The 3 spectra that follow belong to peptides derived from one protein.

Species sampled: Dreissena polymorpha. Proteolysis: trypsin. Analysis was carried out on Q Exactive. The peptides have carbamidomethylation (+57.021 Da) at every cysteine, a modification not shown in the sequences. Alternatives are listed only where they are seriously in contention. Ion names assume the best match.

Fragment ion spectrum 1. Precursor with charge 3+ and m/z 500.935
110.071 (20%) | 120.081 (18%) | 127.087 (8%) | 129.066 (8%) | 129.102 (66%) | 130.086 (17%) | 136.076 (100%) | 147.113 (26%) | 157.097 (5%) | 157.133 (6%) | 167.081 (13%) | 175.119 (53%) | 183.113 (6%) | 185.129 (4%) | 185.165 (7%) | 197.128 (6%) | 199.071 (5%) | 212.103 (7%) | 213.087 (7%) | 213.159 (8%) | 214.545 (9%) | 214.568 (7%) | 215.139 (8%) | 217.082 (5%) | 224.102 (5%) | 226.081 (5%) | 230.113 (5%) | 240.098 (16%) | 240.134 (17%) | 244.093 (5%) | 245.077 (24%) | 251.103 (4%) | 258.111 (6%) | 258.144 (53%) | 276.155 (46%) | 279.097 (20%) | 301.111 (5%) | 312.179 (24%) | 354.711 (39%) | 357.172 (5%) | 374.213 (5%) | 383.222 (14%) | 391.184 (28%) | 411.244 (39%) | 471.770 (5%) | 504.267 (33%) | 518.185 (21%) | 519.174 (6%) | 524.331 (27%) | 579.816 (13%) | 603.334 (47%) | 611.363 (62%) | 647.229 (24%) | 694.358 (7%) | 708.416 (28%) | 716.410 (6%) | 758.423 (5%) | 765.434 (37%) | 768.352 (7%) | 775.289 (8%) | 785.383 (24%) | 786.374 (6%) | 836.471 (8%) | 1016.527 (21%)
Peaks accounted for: 147.113: y1, 276.155: y2, 391.184: y3, 504.267: y4, 603.334: y5, 1016.527: y9, 694.358: y12^2, 785.383: b7, 129.102: y1-18, 130.086: y1-17, 258.144: y2-18, 768.352: b7-17
Candidate: INEKGDQIVLDEK (0.99)
Apparently also in the isolation window: QEYDEAGPSIVHR/3 at m/z 500.91, with 175.119: y1, 258.111: b2, 312.179: y2, 411.244: y3, 524.331: y4, 611.363: y5, 708.416: y6, 765.434: y7, 836.471: y8

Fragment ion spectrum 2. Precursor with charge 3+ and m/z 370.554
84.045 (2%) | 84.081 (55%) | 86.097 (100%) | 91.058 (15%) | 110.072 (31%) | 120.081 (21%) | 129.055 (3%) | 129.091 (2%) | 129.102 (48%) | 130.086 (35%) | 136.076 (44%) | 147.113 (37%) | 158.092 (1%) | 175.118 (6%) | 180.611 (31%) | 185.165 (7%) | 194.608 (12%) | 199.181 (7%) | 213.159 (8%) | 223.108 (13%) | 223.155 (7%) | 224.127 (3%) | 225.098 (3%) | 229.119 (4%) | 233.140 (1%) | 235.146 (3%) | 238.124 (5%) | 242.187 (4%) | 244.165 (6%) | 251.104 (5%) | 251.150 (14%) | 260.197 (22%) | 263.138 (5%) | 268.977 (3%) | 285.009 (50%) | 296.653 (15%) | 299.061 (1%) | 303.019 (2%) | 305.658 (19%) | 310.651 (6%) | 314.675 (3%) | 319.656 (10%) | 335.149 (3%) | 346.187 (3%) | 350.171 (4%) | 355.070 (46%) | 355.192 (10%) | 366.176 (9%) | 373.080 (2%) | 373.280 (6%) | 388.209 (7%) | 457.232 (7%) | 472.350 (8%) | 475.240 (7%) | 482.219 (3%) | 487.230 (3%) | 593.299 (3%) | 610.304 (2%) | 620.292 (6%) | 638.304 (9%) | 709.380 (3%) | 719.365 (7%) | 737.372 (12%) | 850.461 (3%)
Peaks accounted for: 147.113: y1, 260.197: y2, 373.280: y3, 472.350: y4, 251.150: b2, 388.209: b3, 194.608: b3^2, 475.240: b4, 238.124: b4^2, 638.304: b5, 319.656: b5^2, 737.372: b6, 850.461: b7, 129.102: y1-18, 130.086: y1-17, 242.187: y2-18, 233.140: b2-18, 457.232: b4-18, 229.119: b4-18^2, 620.292: b5-18, 310.651: b5-18^2, 719.365: b6-18, 223.155: a2, 709.380: a6, 185.165: internal-VI-28, 213.159: internal-VI, 223.108: internal-SY-28, 225.098: internal-HS, 235.146: internal-YV-28, 251.104: internal-SY, 263.138: internal-YV, 350.171: internal-SYV, 487.230: internal-HSYV, 84.081: immonium K-17, 86.097: immonium L/I, 110.072: immonium H, 136.076: immonium Y
Candidate: HLHSYVILK (0.99)

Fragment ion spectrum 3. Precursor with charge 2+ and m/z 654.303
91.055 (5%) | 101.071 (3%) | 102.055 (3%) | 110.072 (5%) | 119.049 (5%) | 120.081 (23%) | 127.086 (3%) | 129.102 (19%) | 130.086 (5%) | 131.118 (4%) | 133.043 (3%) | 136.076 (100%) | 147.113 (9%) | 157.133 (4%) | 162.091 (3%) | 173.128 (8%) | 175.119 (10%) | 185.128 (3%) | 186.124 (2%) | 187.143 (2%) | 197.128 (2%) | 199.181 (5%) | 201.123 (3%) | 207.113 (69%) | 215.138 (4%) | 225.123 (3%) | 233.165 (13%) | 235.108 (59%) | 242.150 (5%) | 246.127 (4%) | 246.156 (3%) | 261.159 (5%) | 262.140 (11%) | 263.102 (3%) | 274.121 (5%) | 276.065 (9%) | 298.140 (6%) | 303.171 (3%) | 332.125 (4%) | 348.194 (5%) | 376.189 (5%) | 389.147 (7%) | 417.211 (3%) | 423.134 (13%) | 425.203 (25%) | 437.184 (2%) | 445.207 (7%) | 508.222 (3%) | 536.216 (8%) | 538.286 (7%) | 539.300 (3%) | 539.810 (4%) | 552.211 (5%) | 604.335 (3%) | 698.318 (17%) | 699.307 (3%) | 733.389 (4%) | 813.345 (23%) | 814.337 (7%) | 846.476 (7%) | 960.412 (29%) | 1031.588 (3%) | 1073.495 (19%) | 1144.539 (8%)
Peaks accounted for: 147.113: y1, 262.140: y2, 425.203: y3, 538.286: y4, 698.318: y5, 813.345: y6, 960.412: y7, 1073.495: y8, 1144.539: y9, 235.108: b2, 348.194: b3, 129.102: y1-18, 130.086: y1-17, 207.113: a2, 157.133: internal-AL-28, 185.128: internal-AL, 233.165: internal-LF-28, 246.127: internal-CI-28, 261.159: internal-LF, 263.102: internal-FD, 274.121: internal-CI, 276.065: internal-DC, 376.189: internal-LFD, 389.147: internal-DCI, 423.134: internal-FDC, 437.184: internal-CIY, 536.216: internal-LFDC, 552.211: internal-DCIY, 120.081: immonium F, 133.043: immonium C(cam), 136.076: immonium Y
Candidate: YALFDCIYDK (0.99)

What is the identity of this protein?
ADF-H domain-containing protein (DPMN_051335, A0A9D4CIT1).

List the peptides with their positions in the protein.
HLHSYVILK (22-30), INEKGDQIVLDEK (31-43), YALFDCIYDK (70-79).

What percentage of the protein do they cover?
32 of its 144 residues (22%).